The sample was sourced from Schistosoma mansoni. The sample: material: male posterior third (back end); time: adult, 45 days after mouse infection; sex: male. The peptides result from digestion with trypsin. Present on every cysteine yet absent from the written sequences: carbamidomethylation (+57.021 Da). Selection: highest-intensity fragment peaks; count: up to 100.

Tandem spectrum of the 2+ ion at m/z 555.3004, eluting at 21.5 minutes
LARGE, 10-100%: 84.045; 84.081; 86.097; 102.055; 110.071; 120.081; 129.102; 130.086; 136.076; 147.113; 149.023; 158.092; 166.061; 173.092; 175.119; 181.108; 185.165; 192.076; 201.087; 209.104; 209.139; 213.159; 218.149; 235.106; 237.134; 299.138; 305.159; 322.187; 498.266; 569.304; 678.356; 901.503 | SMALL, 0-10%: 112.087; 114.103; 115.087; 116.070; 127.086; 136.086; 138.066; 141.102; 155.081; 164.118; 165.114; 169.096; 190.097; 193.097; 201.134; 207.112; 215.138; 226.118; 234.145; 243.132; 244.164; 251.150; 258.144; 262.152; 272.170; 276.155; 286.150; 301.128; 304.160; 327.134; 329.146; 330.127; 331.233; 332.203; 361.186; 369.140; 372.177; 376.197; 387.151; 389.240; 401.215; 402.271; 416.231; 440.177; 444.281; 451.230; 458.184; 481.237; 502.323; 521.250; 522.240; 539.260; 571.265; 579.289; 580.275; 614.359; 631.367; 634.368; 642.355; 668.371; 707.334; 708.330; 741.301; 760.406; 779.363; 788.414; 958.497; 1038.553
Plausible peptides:
1. AHLEEQALAK (very strong)
Elemental formula: C48H80N14O16
Theoretical neutral mass: 1108.5877 Da
Precursor error: -1.3 ppm
Bonds covered: 9 of 9
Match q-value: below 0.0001
From protein: Dolichyl-phosphate beta-glucosyltransferase (A0A3Q0KE65)
Residues: 203-212
Measured neutral mass: 1108.586 Da
Residues whose order the peaks leave open: none
Annotation:
84.045,imm(E-H2O)
84.081,imm(K-NH3)
86.097,imm(L/I)
102.055,imm(E)
110.071,imm(H)
129.102,y1-H2O
130.086,y1-NH3
147.113,y1
181.108,a2
209.104,b2
218.149,y2
322.187,b3
329.146,int EQA
331.233,y3
369.140,int EEQ-H2O
372.177,int LEE
387.151,int EEQ
402.271,y4
451.230,b4
580.275,b5
708.330,b6
779.363,b7
788.414,y7
901.503,y8
1038.553,y9